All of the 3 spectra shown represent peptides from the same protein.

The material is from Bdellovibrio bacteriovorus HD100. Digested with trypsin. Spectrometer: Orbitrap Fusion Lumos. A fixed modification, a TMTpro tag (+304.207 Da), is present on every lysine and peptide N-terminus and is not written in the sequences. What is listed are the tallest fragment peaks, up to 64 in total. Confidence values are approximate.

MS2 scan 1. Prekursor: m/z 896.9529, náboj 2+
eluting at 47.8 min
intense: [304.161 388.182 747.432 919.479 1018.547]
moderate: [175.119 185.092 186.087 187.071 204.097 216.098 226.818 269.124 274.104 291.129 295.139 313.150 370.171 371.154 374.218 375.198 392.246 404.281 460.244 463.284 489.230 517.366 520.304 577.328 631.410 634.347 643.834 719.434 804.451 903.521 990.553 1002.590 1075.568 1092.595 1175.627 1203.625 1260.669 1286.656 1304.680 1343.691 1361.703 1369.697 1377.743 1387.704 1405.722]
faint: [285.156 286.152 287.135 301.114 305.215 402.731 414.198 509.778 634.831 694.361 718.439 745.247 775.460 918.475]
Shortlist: {"SAGGGLGDVGQTTPSQG": "very high, 99%"}
Annotated peaks: 185.092 (int. PS) | 186.087 (y2-H2O) | 187.071 (y2-NH3) | 204.097 (y2) | 216.098 (int. SQ) | 269.124 (int. GQT-H2O) | 274.104 (y3-NH3) | 285.156 (int. VGQ) | 287.135 (int. GQT) | 291.129 (y3) | 295.139 (int. PSQ-H2O) | 305.215 (whole tag) | 313.150 (int. PSQ) | 370.171 (y4-H2O) | 371.154 (y4-NH3) | 388.182 (y4) | 392.246 (b1) | 414.198 (int. TPSQ) | 463.284 (b2) | 489.230 (y5) | 520.304 (b3) | 577.328 (b4) | 634.347 (b5) | 719.434 (a6) | 747.432 (b6) | 804.451 (b7) | 919.479 (b8) | 990.553 (a9) | 1018.547 (b9) | 1075.568 (b10) | 1175.627 (a11) | 1203.625 (b11) | 1286.656 (b12-H2O) | 1304.680 (b12) | 1387.704 (b13-H2O) | 1405.722 (b13)

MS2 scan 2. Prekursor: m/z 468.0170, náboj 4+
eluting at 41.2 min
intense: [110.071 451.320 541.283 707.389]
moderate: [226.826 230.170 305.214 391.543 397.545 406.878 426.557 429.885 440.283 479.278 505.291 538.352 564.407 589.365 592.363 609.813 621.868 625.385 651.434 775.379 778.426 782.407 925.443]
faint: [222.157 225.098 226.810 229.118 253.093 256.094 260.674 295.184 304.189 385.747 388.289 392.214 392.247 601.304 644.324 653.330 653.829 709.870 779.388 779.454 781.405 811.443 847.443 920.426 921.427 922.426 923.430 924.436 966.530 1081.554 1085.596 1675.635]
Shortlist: {"RVNYEDHSLK": "very high, 98%"}
Annotated peaks: 110.071 (imm(H)) | 225.098 (int. HS) | 253.093 (int. DH) | 305.214 (whole tag) | 385.747 (y4-H2O^2) | 406.878 (b7^3) | 451.320 (y1) | 541.283 (b6^2) | 564.407 (y2) | 601.304 (b7-NH3^2) | 609.813 (b7^2) | 644.324 (b8-H2O^2) | 651.434 (y3) | 653.330 (b8^2) | 653.829 (b8^2 13C) | 709.870 (b9^2) | 966.530 (b5) | 1081.554 (b6)
Likely also present: SSLDASSK, 3+, precursor 468.27. Ions: 479.278 (b2) | 538.352 (y2) | 592.363 (b3) | 625.385 (y3) | 707.389 (b4) | 778.426 (b5) | 811.443 (y5)

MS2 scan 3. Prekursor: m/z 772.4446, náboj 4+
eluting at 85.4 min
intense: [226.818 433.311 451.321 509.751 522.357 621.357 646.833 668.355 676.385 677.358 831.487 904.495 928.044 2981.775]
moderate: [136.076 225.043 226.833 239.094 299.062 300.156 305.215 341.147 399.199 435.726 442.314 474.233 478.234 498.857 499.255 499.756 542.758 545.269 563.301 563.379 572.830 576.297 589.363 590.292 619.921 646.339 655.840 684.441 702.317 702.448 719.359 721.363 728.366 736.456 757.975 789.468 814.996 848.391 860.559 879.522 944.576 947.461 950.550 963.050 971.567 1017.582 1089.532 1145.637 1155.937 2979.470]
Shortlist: {"EEILDLQSPENFELELKK": "very high, 99%"}
Annotated peaks: 305.215 (whole tag) | 341.147 (int. PEN) | 433.311 (y1-H2O) | 442.314 (y2^2) | 451.321 (y1) | 498.857 (y3^2) | 563.301 (b2) | 563.379 (y4^2) | 619.921 (y5^2) | 676.385 (b3) | 684.441 (y6^2) | 757.975 (y7^2) | 789.468 (b4) | 814.996 (y8^2) | 879.522 (y9^2) | 904.495 (b5) | 928.044 (y10^2) | 963.050 (y11-NH3^2) | 971.567 (y11^2) | 1017.582 (b6) | 1145.637 (b7)

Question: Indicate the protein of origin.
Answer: Membrane protein containing HD superfamily hydrolase domain (Bd1486, Q6MMY4).

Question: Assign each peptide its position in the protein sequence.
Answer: RVNYEDHSLK (16-25), EEILDLQSPENFELELKK (245-262), SAGGGLGDVGQTTPSQG (788-804).

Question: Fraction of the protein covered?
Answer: Of 804 residues, they cover 45 (6%).